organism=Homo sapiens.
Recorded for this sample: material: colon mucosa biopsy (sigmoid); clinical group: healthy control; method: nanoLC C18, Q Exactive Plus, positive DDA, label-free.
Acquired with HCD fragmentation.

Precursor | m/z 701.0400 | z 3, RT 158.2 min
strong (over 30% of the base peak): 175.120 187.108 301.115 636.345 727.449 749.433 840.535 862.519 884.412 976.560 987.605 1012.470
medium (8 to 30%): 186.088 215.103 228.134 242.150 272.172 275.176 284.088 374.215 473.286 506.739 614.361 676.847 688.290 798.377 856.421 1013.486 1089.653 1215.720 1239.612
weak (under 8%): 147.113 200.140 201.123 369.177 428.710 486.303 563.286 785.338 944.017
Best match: N(+0.98)VDSRDPVQLNLLYVQAR (99%)
Mods: deamidation on N1
Theoretical neutral mass: 2100.0964 Da
Mass error: +0.9 ppm
Precursor neutral mass: 2100.098 Da
Residues whose order the peaks leave open: N1-V2, D3-D6, Q16-A17
Fragment matches:
175.120 y1
187.108 a2
200.140 int VQ-CO
215.103 b2
228.134 int VQ
242.150 int QL
374.215 y3
473.286 y4
506.739 b9^2+
563.286 b10^2+
636.345 y5
676.847 b12^2+
688.290 b6
749.433 y6
785.338 b7
856.421 a8
862.519 y7
884.412 b8
944.017 y16^2+
976.560 y8
1012.470 b9
1089.653 y9
1239.612 b11